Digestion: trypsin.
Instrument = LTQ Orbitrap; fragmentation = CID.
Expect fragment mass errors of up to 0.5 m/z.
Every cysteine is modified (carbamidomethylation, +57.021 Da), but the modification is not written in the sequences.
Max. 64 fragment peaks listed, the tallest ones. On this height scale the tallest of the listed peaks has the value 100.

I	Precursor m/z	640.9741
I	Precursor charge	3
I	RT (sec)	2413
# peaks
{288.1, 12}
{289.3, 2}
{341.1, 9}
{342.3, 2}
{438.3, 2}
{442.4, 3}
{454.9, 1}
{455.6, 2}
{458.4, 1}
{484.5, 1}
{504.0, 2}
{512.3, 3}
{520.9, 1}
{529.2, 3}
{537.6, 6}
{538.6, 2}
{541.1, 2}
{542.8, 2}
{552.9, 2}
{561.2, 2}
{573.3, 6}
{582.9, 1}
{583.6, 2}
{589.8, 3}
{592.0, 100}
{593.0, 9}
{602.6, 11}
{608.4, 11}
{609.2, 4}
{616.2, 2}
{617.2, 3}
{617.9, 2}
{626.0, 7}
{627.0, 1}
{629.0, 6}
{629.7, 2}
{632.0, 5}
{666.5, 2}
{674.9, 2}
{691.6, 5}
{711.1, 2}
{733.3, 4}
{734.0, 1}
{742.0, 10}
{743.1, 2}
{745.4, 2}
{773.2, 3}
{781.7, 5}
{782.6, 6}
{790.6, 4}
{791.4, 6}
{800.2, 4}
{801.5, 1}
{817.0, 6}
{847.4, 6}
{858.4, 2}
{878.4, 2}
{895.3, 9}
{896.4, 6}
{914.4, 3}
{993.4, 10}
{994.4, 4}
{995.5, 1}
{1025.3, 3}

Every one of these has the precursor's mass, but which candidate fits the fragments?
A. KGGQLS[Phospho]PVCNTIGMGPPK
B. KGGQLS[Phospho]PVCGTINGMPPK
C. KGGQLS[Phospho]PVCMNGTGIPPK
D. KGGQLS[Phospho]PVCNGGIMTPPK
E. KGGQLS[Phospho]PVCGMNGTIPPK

Result: D, KGGQLS[Phospho]PVCNGGIMTPPK. Matched b and y ions by option: 10 for A, 9 for B, 9 for C, 15 for D and 8 for E.

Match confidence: confident
What each peak is:
  341.1 y3
  442.4 y4
  512.3 b10-H3PO4²⁺
  537.6 y10²⁺
  573.3 y5
  589.8 b11²⁺
  608.4 parent-H3PO4³⁺
  626.0 b13-H3PO4²⁺
  674.9 b13²⁺
  691.6 b14-H3PO4²⁺
  742.0 b15-H3PO4²⁺
  847.4 b8
  914.4 y9